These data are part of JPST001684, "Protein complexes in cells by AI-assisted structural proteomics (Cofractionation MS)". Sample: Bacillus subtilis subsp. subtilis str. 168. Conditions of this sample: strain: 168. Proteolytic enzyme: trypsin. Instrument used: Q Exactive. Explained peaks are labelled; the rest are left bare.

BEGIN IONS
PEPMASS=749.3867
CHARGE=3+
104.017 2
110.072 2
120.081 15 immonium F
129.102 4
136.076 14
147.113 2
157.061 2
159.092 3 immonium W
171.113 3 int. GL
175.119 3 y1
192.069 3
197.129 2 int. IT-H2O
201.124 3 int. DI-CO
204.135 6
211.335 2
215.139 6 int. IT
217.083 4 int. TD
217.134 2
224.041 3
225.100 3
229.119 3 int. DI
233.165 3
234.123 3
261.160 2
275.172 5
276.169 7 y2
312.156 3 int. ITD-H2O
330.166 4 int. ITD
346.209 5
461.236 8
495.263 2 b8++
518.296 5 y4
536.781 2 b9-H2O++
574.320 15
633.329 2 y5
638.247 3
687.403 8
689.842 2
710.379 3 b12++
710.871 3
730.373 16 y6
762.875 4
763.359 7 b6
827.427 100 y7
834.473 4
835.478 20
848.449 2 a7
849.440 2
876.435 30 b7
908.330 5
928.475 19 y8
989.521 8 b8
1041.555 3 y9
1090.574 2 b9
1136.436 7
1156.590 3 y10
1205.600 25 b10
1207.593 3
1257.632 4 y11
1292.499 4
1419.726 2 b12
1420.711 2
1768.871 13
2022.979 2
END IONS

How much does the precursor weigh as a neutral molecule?
M = (m/z − 1.00728) × 3 = 2245.138 Da.

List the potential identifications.
SRFEWGLITDITPPDLETR, probability 99%